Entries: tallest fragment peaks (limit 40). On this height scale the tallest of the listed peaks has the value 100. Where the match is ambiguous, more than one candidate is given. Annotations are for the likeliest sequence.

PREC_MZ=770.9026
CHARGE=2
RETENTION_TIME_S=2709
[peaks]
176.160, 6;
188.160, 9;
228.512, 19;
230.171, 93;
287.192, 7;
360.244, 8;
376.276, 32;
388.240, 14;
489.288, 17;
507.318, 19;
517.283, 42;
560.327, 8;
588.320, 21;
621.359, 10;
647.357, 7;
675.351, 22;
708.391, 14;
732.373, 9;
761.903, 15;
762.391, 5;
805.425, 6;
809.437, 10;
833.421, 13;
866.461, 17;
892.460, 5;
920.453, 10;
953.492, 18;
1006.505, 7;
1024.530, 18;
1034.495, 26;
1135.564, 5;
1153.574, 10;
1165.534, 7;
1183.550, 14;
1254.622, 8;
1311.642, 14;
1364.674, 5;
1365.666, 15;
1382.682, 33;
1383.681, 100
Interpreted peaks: y1 = 376.28, y2 = 507.32, y3 = 621.36, y4 = 708.39, y5 = 809.44, y6 = 866.46, y7 = 953.49, y8 = 1024.53, y9 = 1153.57, y10 = 1254.62, b1 = 287.19, b2 = 388.24, b3 = 517.28, b4 = 588.32, b5 = 675.35, b6 = 732.37, b7 = 833.42, b8 = 920.45, b9 = 1034.50, b10 = 1165.53, y9-H2O = 1135.56, a2 = 360.24, a3 = 489.29, a4 = 560.33, a5 = 647.36, a7 = 805.43, a8 = 892.46, a9 = 1006.51, precursor-H2O^2 = 761.90, precursor-NH3^2 = 762.39, cleaved tag = 230.17
Call: [+229.1629]-GTEASGTSNMK[+229.1629]
P(correct): 99%
Other possibilities: none
Mods: a TMT 6/10/11-plex tag on the N-terminus and a TMT 6/10/11-plex tag on K11 | Elemental formula: C57[13C]8H111N15[15N]2O23S | Calculated monoisotopic mass: 1539.7969 Da | Precursor mass error: -4.0 ppm | Share of listed intensity explained: 70% | Cleavages seen: 10 of 10 | Protein: Glycogen phosphorylase (GPH1, P06738) | Position in protein: 741-751 | Organism: Saccharomyces cerevisiae | Peptide ends: one end was not made by the enzyme | Order taken from the database: none

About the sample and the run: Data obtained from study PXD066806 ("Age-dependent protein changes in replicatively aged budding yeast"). Sampled organism(s): Saccharomyces cerevisiae. Sample details: strain: BY4743 (diploid); material: isolated nuclei. enzyme=trypsin. Measurements were performed with Q Exactive as the instrument.